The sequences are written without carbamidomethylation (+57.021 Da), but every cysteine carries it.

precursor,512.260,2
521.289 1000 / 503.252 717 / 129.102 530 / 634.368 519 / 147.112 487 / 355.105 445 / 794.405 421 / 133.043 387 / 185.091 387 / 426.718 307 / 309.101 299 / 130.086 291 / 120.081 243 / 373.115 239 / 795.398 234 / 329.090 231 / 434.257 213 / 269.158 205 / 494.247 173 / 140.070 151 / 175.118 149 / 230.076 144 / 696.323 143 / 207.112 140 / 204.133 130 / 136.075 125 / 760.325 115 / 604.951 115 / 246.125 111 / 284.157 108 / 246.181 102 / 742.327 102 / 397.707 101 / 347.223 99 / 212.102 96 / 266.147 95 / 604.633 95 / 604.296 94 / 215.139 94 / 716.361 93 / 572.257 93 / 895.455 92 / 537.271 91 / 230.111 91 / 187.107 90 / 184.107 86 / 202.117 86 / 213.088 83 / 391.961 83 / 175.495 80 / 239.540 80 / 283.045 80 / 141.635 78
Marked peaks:
147.112	y1
246.181	y2
347.223	y3
434.257	y4
521.289	y5
634.368	y6
794.405	y7
397.707	y7^2
895.455	y8
230.111	b2
129.102	y1-H2O
130.086	y1-NH3
212.102	b2-H2O
213.088	b2-NH3
373.115	b3-NH3
572.257	b5-H2O
760.325	b7-H2O
202.117	a2
503.252	p-H2O^2
133.043	immonium C(cam)
Leading candidate: QTCLSSTVK
Match probability: 0.99
Modified residues: only the fixed ones
Chemical formula: C41H74N12O16S
Calculated monoisotopic mass: 1022.5066 Da
Intensity explained: 53%
Backbone bonds with an ion: 8 of 8
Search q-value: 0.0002
Source protein: Next to BRCA1 central domain-containing protein (C36E6.2, Q9BL99)
Residues: 75-83
Protein's organism: Caenorhabditis elegans

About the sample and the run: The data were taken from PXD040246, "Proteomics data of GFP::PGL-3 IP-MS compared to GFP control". Source species: Caenorhabditis elegans. Sample conditions: material: embryos; treatment: heat stress (26 °C); extract: GFP-Trap immunoprecipitation. The proteins underwent trypsin digestion. Spectra were acquired by HCD fragmentation; the instrument was Orbitrap Exploris 480.